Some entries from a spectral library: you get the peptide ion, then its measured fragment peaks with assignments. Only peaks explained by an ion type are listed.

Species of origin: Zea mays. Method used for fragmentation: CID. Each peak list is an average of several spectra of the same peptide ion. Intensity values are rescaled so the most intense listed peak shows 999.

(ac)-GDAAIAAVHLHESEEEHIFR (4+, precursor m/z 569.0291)
601.9554 999 <y15³⁺>, 902.4317 850 <y15²⁺>, 781.8612 595 <y12²⁺>, 286.0981 557 <b3>
639.6485 538 <y16³⁺>, 656.7899 535 <y10²⁺>, 866.9132 445 <y14²⁺>, 357.1343 405 <b4>
831.3971 352 <y13²⁺>, 663.3287 339 <y17³⁺>, 713.3319 318 <y11²⁺>, 1046.4775 312 <y8>
701.3631 308 <y5>, 572.3233 300 <y4>, 521.5746 294 <y12³⁺>, 578.2769 288 <y14³⁺>
258.1034 267 <a3>, 435.2647 266 <y3>, 830.4046 261 <y6>, 554.5959 226 <y13³⁺>
959.4553 220 <y7>, 379.2025 214 <internal AAVH>, 1312.5771 213 <y10>, 1175.5162 210 <y9>
P(correct): 0.99